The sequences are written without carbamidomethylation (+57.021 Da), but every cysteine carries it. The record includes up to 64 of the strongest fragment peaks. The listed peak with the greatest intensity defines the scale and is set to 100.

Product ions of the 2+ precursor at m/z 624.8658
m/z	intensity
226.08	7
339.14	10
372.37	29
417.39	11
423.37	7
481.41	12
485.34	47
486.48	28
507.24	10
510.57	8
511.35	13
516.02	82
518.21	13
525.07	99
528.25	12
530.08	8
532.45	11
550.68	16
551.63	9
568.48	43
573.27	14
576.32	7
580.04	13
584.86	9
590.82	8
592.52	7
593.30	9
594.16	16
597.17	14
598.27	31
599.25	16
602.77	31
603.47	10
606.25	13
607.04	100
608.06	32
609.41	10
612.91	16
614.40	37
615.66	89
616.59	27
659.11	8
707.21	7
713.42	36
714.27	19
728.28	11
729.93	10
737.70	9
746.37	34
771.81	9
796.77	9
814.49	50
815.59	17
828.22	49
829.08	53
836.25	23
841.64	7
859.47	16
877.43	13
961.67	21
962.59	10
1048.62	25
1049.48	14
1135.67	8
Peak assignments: {"372.37": "y3", "485.34": "y4", "614.40": "y5", "713.42": "y6", "814.49": "y7", "961.67": "y8", "481.41": "y8++", "1048.62": "y9", "525.07": "y9++", "1135.67": "y10", "568.48": "y10++", "877.43": "b8", "518.21": "b5-H2O", "746.37": "b7-H2O", "859.47": "b8-H2O", "615.66": "parent-H2O++", "714.27": "y6 13C", "815.59": "y7 13C", "962.59": "y8 13C", "1049.48": "y9 13C"}
Peptide call: LSSFTVELPKK [99%]
PTMs: none | Formula: C58H97N13O17 | Monoisotopic mass: 1247.7125 Da | Cleavages seen: 8 of 10 | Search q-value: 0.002 | Protein: Eukaryotic peptide chain release factor subunit 1 (ERF1, Q9NAX8) | Organism: Trypanosoma brucei | Observed mass: 1247.717 Da | Residues the ladder does not order: P9-K11

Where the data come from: The sample was taken from Trypanosoma brucei. Conditions of this sample: material: cell lysate; treatment: affinity pull-down with TbUMSBP2 bait; extract: high-salt eluate, SDS-PAGE gel band, tryptic digest. Digestion was done with trypsin. Acquisition: CID on LTQ Orbitrap. MS2 resolution: low (0.5 m/z tolerance).